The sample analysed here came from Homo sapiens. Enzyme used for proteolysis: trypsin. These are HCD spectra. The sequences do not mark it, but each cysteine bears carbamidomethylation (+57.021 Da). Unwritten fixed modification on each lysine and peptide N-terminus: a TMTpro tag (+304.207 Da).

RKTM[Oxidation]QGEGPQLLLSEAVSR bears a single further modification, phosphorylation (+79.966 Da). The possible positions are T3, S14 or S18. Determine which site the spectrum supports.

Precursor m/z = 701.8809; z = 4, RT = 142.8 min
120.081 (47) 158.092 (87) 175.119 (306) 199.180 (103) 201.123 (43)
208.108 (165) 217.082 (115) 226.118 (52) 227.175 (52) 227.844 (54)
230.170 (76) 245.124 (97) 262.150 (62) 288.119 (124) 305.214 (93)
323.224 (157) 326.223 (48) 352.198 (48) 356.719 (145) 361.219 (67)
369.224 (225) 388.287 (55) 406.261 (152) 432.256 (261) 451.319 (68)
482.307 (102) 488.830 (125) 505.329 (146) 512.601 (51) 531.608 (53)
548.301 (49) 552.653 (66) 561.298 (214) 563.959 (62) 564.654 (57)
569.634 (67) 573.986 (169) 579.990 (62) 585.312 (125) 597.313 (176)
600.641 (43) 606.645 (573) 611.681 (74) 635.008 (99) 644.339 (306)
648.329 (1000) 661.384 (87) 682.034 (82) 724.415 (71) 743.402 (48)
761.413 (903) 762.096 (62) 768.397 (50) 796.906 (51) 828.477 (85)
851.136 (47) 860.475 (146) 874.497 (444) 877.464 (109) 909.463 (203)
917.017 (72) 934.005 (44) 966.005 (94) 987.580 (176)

There is a fit between b10+++ at 606.645, y6 at 648.329 and y7 at 761.413 and T3, and none between b10+++ at 606.645, y6 at 648.329 and y7 at 761.413 and S14. The evidence from b10+++ at 606.645, y6 at 648.329 and y7 at 761.413 fits T3 and not S18. Position of the modification: T3. Written out: RKT[Phospho]M[Oxidation]QGEGPQLLLSEAVSR.

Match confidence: 99%
Fragment matches: y1-NH3 at 158.092; y1 at 175.119; internal LL-CO at 199.180; internal LS at 201.123; internal SE at 217.082; internal PQ at 226.118; internal LL at 227.175; y2-NH3 at 245.124; y2 at 262.150; internal SEA at 288.119; whole tag at 305.214; y3 at 361.219; y4 at 432.256; b3-H3PO4++ at 488.830; b7+++ at 512.601; b8+++ at 531.608; y5 at 561.298; b9+++ at 563.959; b10+++ at 606.645; b11+++ at 644.339; y6 at 648.329; b12+++ at 682.034; y7-H2O at 743.402; y7 at 761.413; b7++ at 768.397; b8++ at 796.906; b10-H3PO4++ at 860.475; y8 at 874.497; b18+++ at 877.464; b10++ at 909.463; b11-H3PO4++ at 917.017; b11++ at 966.005; y9 at 987.580